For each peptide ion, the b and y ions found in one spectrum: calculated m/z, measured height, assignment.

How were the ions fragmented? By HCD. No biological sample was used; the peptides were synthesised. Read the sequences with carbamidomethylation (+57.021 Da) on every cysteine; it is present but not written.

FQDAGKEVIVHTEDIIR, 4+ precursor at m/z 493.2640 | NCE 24
276.134: 1522 b2
373.706: 217 y6²⁺
388.682: 217 b7²⁺
391.161: 652 b3
408.884: 435 b11³⁺
442.235: 652 y7²⁺
491.769: 652 y8²⁺
503.619: 435 y13³⁺
516.314: 435 y4
527.298: 2391 y14³⁺
548.311: 1087 y9²⁺
565.641: 10000 y15³⁺
597.846: 1087 y10²⁺
608.327: 3914 y16³⁺
645.357: 435 y5
662.367: 1087 y11²⁺
746.404: 870 y6
883.463: 217 y7

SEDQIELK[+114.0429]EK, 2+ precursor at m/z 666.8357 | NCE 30
147.113: 1000 y1
217.082: 5000 b2
276.155: 1300 y2
332.109: 2200 b3
460.167: 2800 b4
501.285: 200 y7²⁺
518.293: 3601 y3
558.798: 700 y8²⁺
573.251: 700 b5
631.377: 4099 y4
702.294: 600 b6
760.420: 10000 y5
873.504: 6699 y6
1001.563: 1400 y7
1057.516: 300 b8
1116.589: 3999 y8

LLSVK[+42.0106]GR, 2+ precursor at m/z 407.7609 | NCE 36
175.119: 1000 y1
227.175: 700 b2
232.140: 600 y2
402.246: 1400 y3
501.314: 1200 y4
588.346: 10000 y5
701.430: 1700 y6

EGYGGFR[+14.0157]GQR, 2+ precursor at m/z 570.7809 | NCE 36
175.119: 6001 y1
187.071: 2400 b2
303.178: 700 y2
339.196: 300 y5²⁺
350.135: 400 b3
360.199: 5298 y3
367.706: 600 y6²⁺
396.217: 800 y7²⁺
477.749: 1100 y8²⁺
506.260: 10000 y9²⁺
611.246: 100 b6
781.363: 500 b7
791.427: 400 y7
838.384: 600 b8
966.443: 1700 b9

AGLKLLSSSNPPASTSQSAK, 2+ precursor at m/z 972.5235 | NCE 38
147.113: 700 y1
218.150: 200 y2
242.150: 800 b3
305.182: 900 y3
370.245: 1100 b4
433.241: 300 y4
483.329: 3401 b5
520.273: 1300 y5
596.413: 1300 b6
621.320: 800 y6
683.445: 600 b7
708.352: 1500 y7
779.389: 200 y8
876.442: 2300 y9
971.552: 300 b10
973.495: 10000 y10
1087.538: 700 y11
1174.570: 300 y12
1261.602: 300 y13
1348.634: 1100 y14
1461.718: 200 y15